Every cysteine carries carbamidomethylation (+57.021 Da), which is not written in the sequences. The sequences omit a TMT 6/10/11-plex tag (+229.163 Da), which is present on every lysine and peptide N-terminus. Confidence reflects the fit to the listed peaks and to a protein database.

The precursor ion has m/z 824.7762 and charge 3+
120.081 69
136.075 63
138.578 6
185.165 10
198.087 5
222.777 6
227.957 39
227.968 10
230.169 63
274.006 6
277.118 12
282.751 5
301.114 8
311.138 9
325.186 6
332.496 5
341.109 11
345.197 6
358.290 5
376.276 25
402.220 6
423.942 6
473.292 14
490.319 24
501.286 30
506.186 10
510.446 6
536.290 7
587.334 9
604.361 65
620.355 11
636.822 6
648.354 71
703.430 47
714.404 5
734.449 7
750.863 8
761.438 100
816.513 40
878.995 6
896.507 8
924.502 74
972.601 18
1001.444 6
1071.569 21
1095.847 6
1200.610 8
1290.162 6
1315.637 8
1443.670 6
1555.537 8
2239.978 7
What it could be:
- DGVFIYFEDNAGVIVNNK [high]
Formula: C108[13C]8H176N24[15N]2O33; Theoretical neutral mass: 2471.3102 Da; Precursor mass error: -1.4 ppm; Matched intensity: 80%; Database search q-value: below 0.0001; Precursor neutral mass: 2471.307 Da; Order not fixed by the main ion series: N10-A11, G12-V13
Interpreted peaks: imm(F) 120.081, imm(Y) 136.075, cleaved tag 230.169, int FE 277.118, int DNA 301.114, int YF 311.138, b1 345.197, y1 376.276, b2 402.220, a3 473.292, y2 490.319, b3 501.286, int FEDN 506.186, y3-NH3 587.334, y3 604.361, a4 620.355, b4 648.354, y4 703.430, b5 761.438, y5 816.513, a6 896.507, b6 924.502, y7 972.601, b7 1071.569, b8 1200.610, b9 1315.637

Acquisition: Material from Drosophila melanogaster was analysed. The sample: material: embryos; time: 18-24 h after egg laying; extract: anti-HA immunoprecipitation; mixed conditions: BRWD3-HA IP and Oregon-R control IP, 3 replicates each. Peptides were generated by digestion with trypsin. Fragmentation: HCD; instrument: Orbitrap Fusion.